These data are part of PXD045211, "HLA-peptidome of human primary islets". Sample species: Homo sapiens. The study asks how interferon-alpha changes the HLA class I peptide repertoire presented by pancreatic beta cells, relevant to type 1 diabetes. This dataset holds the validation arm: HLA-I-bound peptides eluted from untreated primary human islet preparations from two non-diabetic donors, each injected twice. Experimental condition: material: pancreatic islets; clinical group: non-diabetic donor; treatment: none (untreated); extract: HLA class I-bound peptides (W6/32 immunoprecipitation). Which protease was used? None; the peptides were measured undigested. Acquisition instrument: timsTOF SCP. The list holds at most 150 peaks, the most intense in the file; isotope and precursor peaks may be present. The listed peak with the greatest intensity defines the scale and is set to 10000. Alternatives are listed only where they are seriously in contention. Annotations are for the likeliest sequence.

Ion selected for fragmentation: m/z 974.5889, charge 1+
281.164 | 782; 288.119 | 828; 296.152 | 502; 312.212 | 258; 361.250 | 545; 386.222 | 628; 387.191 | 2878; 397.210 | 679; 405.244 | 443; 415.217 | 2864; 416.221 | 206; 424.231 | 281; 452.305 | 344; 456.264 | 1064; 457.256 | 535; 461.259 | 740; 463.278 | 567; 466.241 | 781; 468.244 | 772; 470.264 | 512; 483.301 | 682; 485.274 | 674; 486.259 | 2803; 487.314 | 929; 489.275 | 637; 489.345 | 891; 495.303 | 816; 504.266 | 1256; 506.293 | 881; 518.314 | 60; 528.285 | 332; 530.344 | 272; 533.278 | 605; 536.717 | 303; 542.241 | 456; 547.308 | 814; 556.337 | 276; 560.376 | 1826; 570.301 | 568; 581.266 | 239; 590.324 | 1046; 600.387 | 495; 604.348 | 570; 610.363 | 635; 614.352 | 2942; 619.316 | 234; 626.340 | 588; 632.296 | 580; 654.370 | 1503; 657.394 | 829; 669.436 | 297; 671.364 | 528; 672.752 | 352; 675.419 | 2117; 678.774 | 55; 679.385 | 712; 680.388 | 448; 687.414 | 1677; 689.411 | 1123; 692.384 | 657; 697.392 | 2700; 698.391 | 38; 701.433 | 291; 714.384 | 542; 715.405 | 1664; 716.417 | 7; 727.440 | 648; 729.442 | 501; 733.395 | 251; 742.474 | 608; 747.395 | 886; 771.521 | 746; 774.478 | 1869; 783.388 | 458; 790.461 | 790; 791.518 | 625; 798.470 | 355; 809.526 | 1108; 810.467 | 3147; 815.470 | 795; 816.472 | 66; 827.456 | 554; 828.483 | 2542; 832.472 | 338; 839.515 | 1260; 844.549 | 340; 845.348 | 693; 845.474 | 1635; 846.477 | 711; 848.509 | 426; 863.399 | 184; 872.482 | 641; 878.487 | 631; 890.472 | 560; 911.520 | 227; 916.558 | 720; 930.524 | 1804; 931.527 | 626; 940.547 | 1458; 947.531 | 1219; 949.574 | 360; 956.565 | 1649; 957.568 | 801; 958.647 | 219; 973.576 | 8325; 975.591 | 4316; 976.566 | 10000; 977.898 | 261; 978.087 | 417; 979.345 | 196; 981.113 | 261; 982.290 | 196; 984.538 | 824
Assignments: 361.250 is y3, 489.345 is y4, 560.376 is y5, 675.419 is y6, 774.478 is y7, 415.217 is b4, 486.259 is b5, 614.352 is b6, 715.405 is b7, 828.483 is b8, 657.394 is y6-H2O, 397.210 is b4-H2O, 468.244 is b5-H2O, 697.392 is b7-H2O, 810.467 is b8-H2O, 687.414 is a7, 956.565 is precursor-H2O, 416.221 is int. DAKT, 698.391 is b7-H2O iso1, 716.417 is b7 iso1, 957.568 is precursor-H2O iso1
Candidates, best first:
1. TVVDAKTLK: high
Formula: C43H79N11O14 | Error: +0.8 ppm | Intensity explained: 29% | Bond coverage: 7 of 8 | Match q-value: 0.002 | Source protein: X-ray repair cross-complementing protein 5 (XRCC5, P13010) | Protein positions: 277-285 | Species: Homo sapiens | Neutral mass: 973.582 Da | Order not fixed by the main ion series: T1-V2